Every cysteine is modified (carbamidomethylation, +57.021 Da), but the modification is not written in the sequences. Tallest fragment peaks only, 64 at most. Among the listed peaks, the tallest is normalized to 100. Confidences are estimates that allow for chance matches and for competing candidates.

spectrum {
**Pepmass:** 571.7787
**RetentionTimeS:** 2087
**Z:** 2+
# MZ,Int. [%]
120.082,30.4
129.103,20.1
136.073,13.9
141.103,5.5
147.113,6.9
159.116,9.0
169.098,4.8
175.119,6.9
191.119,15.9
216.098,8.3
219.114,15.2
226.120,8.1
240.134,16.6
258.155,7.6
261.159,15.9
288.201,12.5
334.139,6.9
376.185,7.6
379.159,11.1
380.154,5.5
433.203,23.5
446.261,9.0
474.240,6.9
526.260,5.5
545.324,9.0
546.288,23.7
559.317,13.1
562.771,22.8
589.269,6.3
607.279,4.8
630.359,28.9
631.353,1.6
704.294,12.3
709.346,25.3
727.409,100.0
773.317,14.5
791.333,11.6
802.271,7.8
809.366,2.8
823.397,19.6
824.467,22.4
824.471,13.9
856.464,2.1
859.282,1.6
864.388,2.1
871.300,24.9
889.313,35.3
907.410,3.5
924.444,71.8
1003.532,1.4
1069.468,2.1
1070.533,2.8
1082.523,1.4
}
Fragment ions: y_8+ (924.444); Imm-F (120.082); y_6+ (709.346); y_5+ (546.288); y_4+ (433.203); prec-H2O++ (562.771); y_1-H2O+ (129.103); y_7+ (823.397); a_2+ (191.119); y_2+ (261.159); b_2+ (219.114); y_3+ (376.185); y_1+ (147.113); y_8-NH3+ (907.410); b_8-H2O+ (864.388)
Matches: {"AFTNYLGDNK": "99%"}
Modifications: none | Calculated mass: 1141.5404 Da | Mass error: +2.2 ppm | Matched intensity: 40% | Bond coverage: 8 of 9 | Order taken from the database: A1-F2

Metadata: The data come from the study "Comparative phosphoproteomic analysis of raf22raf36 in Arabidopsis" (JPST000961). Organism(s): Arabidopsis thaliana. The study examines how the Raf-like kinases Raf36 and Raf22, which act downstream of SnRK2 kinases, shape abscisic acid (ABA) signalling in Arabidopsis. Phosphoproteomes of wild-type and raf22raf36-1 double mutant plants were compared to find proteins phosphorylated downstream of these kinases. Enzyme: trypsin. Acquisition was done on TripleTOF 5600.